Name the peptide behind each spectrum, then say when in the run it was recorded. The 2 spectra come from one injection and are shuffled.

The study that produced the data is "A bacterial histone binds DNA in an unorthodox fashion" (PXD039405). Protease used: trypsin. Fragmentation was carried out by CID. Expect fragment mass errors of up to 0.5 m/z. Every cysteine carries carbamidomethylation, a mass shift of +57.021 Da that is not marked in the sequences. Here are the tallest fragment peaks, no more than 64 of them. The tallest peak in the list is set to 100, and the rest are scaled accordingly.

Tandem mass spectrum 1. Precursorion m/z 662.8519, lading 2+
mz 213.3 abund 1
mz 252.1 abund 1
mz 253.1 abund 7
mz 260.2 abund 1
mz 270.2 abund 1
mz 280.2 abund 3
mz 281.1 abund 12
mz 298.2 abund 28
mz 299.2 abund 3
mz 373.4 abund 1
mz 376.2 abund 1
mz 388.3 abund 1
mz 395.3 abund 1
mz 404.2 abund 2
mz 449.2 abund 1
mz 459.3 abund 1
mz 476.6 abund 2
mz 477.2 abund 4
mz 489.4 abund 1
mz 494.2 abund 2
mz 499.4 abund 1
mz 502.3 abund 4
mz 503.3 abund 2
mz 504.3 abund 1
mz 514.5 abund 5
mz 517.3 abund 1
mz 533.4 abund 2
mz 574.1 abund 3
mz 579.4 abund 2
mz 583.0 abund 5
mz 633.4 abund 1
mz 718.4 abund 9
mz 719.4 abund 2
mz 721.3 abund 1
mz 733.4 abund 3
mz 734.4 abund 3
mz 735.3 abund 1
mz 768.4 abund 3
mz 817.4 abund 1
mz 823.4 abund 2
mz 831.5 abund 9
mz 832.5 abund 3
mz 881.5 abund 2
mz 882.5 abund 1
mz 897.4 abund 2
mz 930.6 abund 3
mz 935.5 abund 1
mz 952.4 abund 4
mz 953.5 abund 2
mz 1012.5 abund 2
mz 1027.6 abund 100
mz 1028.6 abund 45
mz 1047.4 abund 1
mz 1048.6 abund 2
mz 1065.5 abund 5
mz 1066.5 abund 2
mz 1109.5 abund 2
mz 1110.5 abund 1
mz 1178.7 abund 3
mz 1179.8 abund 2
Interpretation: CHPVLSEEIIK - 0.99
Peak annotations: 260.2 = y2, 280.2 = b2-H2O, 281.1 = b2-NH3, 298.2 = b2, 494.2 = b4, 502.3 = y4, 514.5 = y9++, 583.0 = y10++, 718.4 = y6, 719.4 = y6 13C, 823.4 = b7, 831.5 = y7, 832.5 = y7 13C, 930.6 = y8, 952.4 = b8, 953.5 = b8 13C, 1027.6 = y9, 1028.6 = y9 13C, 1065.5 = b9, 1066.5 = b9 13C, 1178.7 = b10, 1179.8 = b10 13C
Elution time: 70.6 minutes

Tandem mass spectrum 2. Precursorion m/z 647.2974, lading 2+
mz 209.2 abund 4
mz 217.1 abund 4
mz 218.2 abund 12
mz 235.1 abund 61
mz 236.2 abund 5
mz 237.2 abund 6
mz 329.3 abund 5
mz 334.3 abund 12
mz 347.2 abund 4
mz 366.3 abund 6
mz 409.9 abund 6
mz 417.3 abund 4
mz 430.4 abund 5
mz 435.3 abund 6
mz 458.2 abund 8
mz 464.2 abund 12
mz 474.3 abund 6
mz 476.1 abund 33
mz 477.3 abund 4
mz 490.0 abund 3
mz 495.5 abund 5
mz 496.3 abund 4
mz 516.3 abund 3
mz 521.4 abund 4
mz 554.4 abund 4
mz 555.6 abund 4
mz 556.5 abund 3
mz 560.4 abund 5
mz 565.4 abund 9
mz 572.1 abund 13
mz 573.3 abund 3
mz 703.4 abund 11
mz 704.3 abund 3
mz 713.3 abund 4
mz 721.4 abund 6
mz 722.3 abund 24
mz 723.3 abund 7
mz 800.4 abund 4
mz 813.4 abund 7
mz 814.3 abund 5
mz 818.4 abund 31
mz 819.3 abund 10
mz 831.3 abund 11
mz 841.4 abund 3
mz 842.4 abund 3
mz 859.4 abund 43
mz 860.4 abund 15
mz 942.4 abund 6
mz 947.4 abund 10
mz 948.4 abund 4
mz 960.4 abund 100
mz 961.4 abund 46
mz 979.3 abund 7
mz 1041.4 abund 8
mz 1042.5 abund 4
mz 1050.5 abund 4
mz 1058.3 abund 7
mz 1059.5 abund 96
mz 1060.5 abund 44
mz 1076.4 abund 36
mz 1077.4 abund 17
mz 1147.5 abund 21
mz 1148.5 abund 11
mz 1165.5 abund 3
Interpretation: PHVTHMDEEAK - 0.99
Peak annotations: 217.1 = b2-H2O, 218.2 = y2, 235.1 = b2, 329.3 = y3-H2O, 334.3 = b3, 347.2 = y3, 417.3 = b4-H2O, 435.3 = b4, 458.2 = y4-H2O, 476.1 = y4, 477.3 = y4 13C, 554.4 = b5-H2O, 565.4 = b10-H2O++, 703.4 = b6, 722.3 = y6, 723.3 = y6 13C, 800.4 = b7-H2O, 818.4 = b7, 819.3 = b7 13C, 841.4 = y7-H2O, 859.4 = y7, 860.4 = y7 13C, 942.4 = y8-H2O, 947.4 = b8, 948.4 = b8 13C, 960.4 = y8, 961.4 = y8 13C, 1041.4 = y9-H2O, 1059.5 = y9, 1060.5 = y9 13C, 1076.4 = b9, 1077.4 = b9 13C, 1147.5 = b10, 1148.5 = b10 13C
Elution time: 26.7 minutes